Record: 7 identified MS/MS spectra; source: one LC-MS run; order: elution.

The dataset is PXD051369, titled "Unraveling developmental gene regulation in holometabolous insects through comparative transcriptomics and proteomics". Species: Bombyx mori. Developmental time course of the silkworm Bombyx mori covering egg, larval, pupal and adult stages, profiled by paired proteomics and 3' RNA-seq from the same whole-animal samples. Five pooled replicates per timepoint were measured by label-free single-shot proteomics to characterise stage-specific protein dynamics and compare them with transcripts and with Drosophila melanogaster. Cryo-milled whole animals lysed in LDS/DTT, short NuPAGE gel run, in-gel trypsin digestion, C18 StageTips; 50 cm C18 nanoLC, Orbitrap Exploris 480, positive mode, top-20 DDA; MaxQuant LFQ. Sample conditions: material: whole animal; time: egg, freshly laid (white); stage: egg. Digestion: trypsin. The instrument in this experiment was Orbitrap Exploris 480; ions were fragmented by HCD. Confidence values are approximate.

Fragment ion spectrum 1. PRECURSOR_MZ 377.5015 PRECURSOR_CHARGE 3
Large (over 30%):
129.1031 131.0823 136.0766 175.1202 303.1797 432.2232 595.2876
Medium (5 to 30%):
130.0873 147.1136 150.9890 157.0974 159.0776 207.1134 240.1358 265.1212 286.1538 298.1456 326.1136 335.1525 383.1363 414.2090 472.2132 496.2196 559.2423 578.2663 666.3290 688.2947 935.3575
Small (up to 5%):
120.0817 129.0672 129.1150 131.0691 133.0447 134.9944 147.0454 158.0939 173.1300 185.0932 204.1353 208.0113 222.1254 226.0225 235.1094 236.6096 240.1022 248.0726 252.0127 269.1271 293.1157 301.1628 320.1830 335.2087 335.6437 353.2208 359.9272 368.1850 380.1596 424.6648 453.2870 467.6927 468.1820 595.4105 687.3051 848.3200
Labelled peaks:
129.1150  imm R
133.0447  imm C(cam)
158.0939  y1-NH3
175.1202  y1
236.6096  y3++
335.1525  y2
335.6437  y5-NH3++
467.6927  y7++
472.2132  y3
559.2423  y4
687.3051  y5
Proposed sequence: VPSC(cam)QSHC(cam)R
Probability: 90%
Modifications: carbamidomethylation on C4 and carbamidomethylation on C8; Formula: C43H71N17O15S2; Precursor mass error: +6.2 ppm; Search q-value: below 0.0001; Precursor neutral mass: 1129.483 Da

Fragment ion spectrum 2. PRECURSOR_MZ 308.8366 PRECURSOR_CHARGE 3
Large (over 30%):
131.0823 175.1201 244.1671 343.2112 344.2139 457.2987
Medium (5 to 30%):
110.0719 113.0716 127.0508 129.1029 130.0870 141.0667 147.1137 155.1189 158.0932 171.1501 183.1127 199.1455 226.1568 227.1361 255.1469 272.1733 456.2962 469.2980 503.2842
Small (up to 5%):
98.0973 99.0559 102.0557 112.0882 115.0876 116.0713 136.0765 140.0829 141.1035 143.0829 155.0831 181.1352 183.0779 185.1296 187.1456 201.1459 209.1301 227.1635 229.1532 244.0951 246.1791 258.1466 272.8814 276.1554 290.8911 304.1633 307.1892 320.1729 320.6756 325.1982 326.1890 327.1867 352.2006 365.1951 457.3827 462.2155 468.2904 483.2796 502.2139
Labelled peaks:
102.0557  imm E
110.0719  imm H
129.1029  y1-H2O
130.0870  y1-NH3
147.1137  y1
258.1466  y2-H2O
276.1554  y2
320.6756  y5++
503.2842  y4
Proposed sequence: GNLHNLEK
Probability: 90%
Modifications: none; Formula: C39H65N13O13; Precursor mass error: +5.9 ppm; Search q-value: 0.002; Precursor neutral mass: 923.488 Da

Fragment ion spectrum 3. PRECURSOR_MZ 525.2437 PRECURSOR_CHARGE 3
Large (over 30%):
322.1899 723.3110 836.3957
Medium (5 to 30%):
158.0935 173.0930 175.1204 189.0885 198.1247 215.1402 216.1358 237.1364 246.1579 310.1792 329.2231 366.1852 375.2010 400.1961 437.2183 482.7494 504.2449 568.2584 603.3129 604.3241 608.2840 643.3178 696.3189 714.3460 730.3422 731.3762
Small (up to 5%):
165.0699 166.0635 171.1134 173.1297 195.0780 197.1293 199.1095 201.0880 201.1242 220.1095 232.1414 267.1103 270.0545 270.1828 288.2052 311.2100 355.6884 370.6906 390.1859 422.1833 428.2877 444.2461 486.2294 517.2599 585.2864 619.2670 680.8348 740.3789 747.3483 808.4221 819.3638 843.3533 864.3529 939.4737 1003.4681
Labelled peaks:
158.0935  y1-NH3
175.1204  y1
237.1364  b2
375.2010  y3
422.1833  b7++
437.2183  b4
486.2294  y4-H2O
504.2449  y4
568.2584  b5
603.3129  y5
696.3189  b6
714.3460  y6-NH3
731.3762  y6
843.3533  b7
Proposed sequence: VHEAMQM(ox)QVEAER
Probability: 99%
Modifications: oxidation on M7; Formula: C63H104N20O23S2; Precursor mass error: +4.3 ppm; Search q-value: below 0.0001; Precursor neutral mass: 1572.709 Da

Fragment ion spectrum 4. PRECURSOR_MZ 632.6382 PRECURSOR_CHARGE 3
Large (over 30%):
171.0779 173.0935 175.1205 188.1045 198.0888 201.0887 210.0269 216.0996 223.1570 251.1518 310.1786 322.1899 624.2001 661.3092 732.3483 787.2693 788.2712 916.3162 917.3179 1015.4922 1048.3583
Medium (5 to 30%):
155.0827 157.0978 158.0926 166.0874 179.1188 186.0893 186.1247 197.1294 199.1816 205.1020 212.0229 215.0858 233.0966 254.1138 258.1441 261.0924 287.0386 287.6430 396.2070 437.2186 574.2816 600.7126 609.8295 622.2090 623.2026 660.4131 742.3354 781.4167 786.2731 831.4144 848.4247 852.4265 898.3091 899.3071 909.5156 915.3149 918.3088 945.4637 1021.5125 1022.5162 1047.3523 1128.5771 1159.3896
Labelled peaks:
173.0935  a2
201.0887  b2
310.1786  y2
781.4167  y6
909.5156  y7
Proposed sequence: AENADEEEVKTQELYK
Probability: 90%
Modifications: none; Formula: C80H126N20O33; Precursor mass error: +6.9 ppm; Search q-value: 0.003; Precursor neutral mass: 1894.893 Da

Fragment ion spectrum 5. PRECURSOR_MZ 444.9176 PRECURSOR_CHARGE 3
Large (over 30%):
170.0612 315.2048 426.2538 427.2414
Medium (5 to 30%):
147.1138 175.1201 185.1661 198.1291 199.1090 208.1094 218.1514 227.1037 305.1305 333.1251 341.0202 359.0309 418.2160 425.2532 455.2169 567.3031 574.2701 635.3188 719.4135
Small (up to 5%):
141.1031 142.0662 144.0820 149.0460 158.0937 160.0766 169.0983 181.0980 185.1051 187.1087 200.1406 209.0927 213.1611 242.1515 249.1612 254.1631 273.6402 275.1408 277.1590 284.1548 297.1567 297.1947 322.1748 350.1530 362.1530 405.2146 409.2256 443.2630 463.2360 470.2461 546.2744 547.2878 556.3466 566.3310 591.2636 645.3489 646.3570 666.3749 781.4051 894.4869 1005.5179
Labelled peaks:
158.0937  y1-NH3
175.1201  y1
185.1661  a2
213.1611  b2
284.1548  y5++
470.2461  y4
567.3031  y5
666.3749  y6
781.4051  y7
894.4869  y8
1005.5179  y9-H2O
Proposed sequence: VIPEIDVPGHTR
Probability: 90%
Modifications: none; Formula: C59H97N17O18; Precursor mass error: +8.4 ppm; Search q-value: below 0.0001; Precursor neutral mass: 1331.731 Da

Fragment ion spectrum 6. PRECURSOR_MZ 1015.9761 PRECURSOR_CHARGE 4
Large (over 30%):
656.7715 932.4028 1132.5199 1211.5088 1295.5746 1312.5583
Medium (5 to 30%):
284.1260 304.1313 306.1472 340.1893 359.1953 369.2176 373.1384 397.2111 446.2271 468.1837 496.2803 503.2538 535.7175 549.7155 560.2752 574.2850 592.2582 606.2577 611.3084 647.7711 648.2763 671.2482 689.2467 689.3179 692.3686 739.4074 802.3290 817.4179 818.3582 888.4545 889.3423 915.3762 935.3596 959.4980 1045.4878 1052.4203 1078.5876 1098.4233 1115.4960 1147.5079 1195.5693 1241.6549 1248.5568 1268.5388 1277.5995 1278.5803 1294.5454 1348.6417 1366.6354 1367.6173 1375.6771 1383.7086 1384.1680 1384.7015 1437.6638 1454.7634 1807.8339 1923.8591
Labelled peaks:
284.1260  internal PEG
306.1472  internal YAA
340.1893  internal PEL
359.1953  y3
373.1384  internal NEE
397.2111  internal PEGL
446.2271  y4
468.1837  b8++
496.2803  internal PEGLV
503.2538  internal PELY
549.7155  b9++
560.2752  y5
606.2577  b10++
611.3084  internal PEGLVD
647.7711  b11-H2O++
648.2763  b11-H2O++ isotope
689.3179  y6
818.3582  y7
915.3762  y8-NH3
932.4028  y8
935.3596  b8
1045.4878  y9
1098.4233  b9
1115.4960  y10-NH3
1132.5199  y10
1147.5079  b10-CH4SO
1195.5693  b21++
1211.5088  b10
1248.5568  b11-CH4SO
1294.5454  b11-H2O
1295.5746  y11
1312.5583  b11
1437.6638  y13
1807.8339  b16
Proposed sequence: M(ox)SGEQRDDYLTPEGLVDKPELYAAAYSLNEENSDPK
Probability: 90%
Modifications: oxidation on M1; Formula: C174H266N44O66S; Precursor mass error: +5.4 ppm; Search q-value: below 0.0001; Precursor neutral mass: 4059.875 Da

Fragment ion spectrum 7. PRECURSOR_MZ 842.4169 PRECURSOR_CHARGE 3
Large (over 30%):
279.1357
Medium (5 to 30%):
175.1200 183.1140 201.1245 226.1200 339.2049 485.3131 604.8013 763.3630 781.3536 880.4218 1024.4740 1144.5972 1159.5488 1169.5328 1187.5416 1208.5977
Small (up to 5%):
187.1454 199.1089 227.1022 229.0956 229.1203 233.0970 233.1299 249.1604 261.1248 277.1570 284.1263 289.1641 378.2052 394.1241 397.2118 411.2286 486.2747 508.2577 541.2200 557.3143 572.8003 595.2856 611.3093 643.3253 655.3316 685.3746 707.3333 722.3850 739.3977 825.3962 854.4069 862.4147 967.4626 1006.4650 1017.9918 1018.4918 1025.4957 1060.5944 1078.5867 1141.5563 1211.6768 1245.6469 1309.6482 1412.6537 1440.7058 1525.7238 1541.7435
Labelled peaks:
175.1200  y1
183.1140  b2-H2O
201.1245  b2
572.8003  y10-CH4SO++
604.8013  y10++
655.3316  y11++
707.3333  y5
854.4069  y6
1144.5972  y10-CH4SO
1208.5977  y10
1245.6469  y11-CH4SO
1309.6482  y11
1541.7435  y13
Proposed sequence: LSENNVEVVTMTPGSLFHM(ox)FTR
Probability: 90%
Modifications: oxidation on M19; Formula: C110H173N29O35S2; Precursor mass error: +7.9 ppm; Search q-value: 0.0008; Precursor neutral mass: 2524.229 Da